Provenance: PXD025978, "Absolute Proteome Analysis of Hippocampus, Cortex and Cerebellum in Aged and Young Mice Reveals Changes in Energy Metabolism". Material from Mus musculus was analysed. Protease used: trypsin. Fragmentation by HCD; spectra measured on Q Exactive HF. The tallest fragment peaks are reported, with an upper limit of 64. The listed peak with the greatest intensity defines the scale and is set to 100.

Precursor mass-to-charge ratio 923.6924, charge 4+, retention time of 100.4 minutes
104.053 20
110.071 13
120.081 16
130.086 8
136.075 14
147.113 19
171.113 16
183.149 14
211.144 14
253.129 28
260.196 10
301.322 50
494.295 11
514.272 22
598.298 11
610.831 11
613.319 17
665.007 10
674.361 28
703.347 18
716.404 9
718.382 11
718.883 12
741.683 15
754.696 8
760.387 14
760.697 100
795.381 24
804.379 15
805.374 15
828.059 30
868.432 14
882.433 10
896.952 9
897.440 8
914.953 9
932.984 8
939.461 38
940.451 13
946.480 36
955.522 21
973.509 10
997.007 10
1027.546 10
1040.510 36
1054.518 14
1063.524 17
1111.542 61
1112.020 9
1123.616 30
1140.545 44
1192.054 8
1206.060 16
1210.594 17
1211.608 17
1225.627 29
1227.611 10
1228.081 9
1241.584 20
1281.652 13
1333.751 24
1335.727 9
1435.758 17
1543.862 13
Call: ADRAGVLAGHDNRVSCLGVTDDGMAVATGSWDSFLK
How sure: very strong
Precursor mass error: -3.1 ppm
Matched intensity: 58%
Cleavages seen: 18 of 35
Order taken from the database: A1-D11, N12-S15, C16-L17, S30-D32, S33-F34
Fragment matches: 104.05 (imm. M) | 110.07 (imm. H) | 120.08 (imm. F) | 130.09 (y(1)-NH3) | 147.11 (y(1)) | 171.11 (internal LG) | 260.20 (y(2)) | 494.30 (y(4)) | 598.30 (b(18) 3+) | 665.01 (b(20) 3+) | 703.35 (b(21) 3+) | 741.68 (b(22) 3+) | 760.39 (b(15) 2+) | 760.70 (b(23) 3+) | 804.38 (b(24) 3+) | 828.06 (b(25) 3+) | 868.43 (b(17) 2+) | 882.43 (y(7)) | 896.95 (b(18) 2+) | 939.46 (y(8)) | 946.48 (b(19) 2+) | 997.01 (b(20) 2+) | 1040.51 (y(9)) | 1054.52 (b(21) 2+) | 1063.52 (b(11)) | 1111.54 (y(10)) | 1112.02 (b(22) 2+) | 1140.55 (b(23) 2+) | 1206.06 (b(24) 2+) | 1210.59 (y(11)) | 1211.61 (y(11) 13C) | 1241.58 (b(25) 2+) | 1281.65 (y(12))